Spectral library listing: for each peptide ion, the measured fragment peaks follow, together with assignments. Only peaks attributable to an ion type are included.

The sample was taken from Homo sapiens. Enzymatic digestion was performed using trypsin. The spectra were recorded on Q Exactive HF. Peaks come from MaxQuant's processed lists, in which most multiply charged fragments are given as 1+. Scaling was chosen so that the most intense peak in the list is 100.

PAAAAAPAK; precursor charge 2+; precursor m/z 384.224
115.087	5	internal AA-CO
129.102	26	y1-H2O
130.086	19	y1-NH3
141.102	68	a2
143.081	5	internal AA
147.113	35	y1
169.097	62	b2
201.123	4	y2-NH3
214.118	10	internal AAA
218.150	7	y2
240.134	28	b3
283.176	4	a4
285.155	12	internal AAAA
297.191	5	y3-H2O
311.171	18	b4
315.202	100	y3
382.208	12	b5
386.239	17	y4
425.250	3	a6
453.245	16	b6
457.276	11	y5
528.314	21	y6
599.351	64	y7
670.388	58	y8
767.439	23	p
How sure: 0.99

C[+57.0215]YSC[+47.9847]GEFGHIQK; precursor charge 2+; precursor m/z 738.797
110.072	5	immonium H
129.102	9	y1-H2O
130.086	9	y1-NH3
133.043	14	a1
136.076	6	immonium Y
147.113	19	y1
187.072	2	internal GE
205.097	6	internal FG
242.150	6	internal IQ
257.161	7	y2-H2O
258.145	11	y2-NH3
275.171	9	y2
296.106	100	a2
308.171	7	internal GHI
324.101	23	b2
342.156	9	internal FGH
388.255	14	y3
393.123	3	b3-H2O
411.133	47	b3
436.230	7	internal GHIQ
455.240	5	internal FGHI
525.315	13	y4
582.336	50	y5
591.155	3	a5
619.148	9	b5
720.197	2	a6
729.405	68	y6
730.179	5	b6-H2O
748.192	11	b6
858.448	10	y7
897.459	3	y8-H2O
915.469	53	y8
1066.460	7	y9
1153.495	26	y10
How sure: 0.90

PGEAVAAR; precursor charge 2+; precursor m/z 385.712
102.055	2	immonium E
112.087	2	immonium R-NH3
127.087	10	a2
143.118	1	internal AV-CO
155.081	27	b2
158.092	6	y1-NH3
171.113	2	internal AV
173.092	1	internal EA-CO
175.119	30	y1
201.087	2	internal EA
229.129	2	y2-NH3
246.156	3	y2
256.129	4	a3
258.108	3	internal GEA
284.124	15	b3
300.166	4	y3-NH3
317.193	14	y3
355.161	9	b4
376.706	2	p-H2O++
416.261	16	y4
426.234	1	a5
454.230	1	b5
487.299	31	y5
598.331	1	y6-H2O
616.341	28	y6
655.353	3	y7-H2O
673.363	100	y7
770.415	35	p
How sure: 0.99